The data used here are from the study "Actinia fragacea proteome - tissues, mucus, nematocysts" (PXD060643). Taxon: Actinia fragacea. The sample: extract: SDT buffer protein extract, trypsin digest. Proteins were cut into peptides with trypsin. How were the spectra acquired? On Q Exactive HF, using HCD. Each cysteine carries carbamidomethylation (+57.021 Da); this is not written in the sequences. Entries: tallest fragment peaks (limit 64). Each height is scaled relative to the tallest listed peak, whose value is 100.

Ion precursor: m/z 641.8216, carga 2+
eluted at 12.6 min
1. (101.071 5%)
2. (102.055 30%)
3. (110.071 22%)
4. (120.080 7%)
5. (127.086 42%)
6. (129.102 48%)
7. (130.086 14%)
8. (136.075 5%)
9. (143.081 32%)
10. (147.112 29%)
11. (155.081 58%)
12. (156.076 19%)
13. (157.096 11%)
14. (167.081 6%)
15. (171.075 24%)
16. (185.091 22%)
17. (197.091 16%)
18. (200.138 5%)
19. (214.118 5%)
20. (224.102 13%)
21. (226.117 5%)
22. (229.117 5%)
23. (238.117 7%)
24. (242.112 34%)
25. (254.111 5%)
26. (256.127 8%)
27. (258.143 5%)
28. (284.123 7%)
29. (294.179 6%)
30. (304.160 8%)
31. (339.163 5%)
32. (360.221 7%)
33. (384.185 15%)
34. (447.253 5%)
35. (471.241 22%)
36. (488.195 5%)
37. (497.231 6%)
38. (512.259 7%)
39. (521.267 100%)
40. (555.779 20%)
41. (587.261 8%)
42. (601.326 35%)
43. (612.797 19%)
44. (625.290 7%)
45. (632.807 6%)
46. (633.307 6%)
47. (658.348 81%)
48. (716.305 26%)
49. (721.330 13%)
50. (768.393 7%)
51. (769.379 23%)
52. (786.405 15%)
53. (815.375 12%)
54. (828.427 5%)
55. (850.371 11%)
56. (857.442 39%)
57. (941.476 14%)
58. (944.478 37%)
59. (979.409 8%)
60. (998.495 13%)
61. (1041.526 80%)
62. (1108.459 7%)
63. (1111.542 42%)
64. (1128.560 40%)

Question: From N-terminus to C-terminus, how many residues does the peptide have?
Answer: It contains 14 residues.

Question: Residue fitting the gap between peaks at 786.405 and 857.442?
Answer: The two peaks differ by 71.037; this matches alanine (A), residue mass 71.037.

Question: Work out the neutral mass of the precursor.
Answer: By the relation M = (m/z − 1.00728) × 2, M is 1281.629 Da.

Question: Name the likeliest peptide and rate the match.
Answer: GPSPSAQGPGSNVK
Reliability: 99%

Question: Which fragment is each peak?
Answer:
521.267 y11²⁺
658.348 y7
1041.526 y11
155.081 b2
129.102 y1-H2O
127.086 a2
1128.560 y12
857.442 y9
944.478 y10
601.326 y6
242.112 b3
147.112 y1
769.379 y8-NH3
185.091 int(PS)
555.779 y12-H2O²⁺
384.185 int(PSAQ)
786.405 y8
130.086 y1-NH3
224.102 b3-H2O
157.096 int(PS-CO)
256.127 int(PSA)
238.117 int(PSA-H2O)
625.290 b7
360.221 y3
512.259 y11-H2O²⁺
768.393 y8-H2O
497.231 b6
633.307 prec-NH3²⁺
632.807 prec-H2O²⁺
167.081 int(PS-H2O)
101.071 imm. Q
447.253 y4
339.163 b4
214.118 a3

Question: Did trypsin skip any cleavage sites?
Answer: No site was missed.

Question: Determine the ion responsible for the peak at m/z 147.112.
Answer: The peak at m/z 147.112 is assigned to y1, which represents the last residue (K), charge 1+.

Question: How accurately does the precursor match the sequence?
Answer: The deviation from the calculated m/z of 641.8229 is -2.1 ppm.

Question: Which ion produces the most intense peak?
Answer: The peak at m/z 521.267 is y11²⁺: the last 11 residues (PSAQGPGSNVK), charge 2+.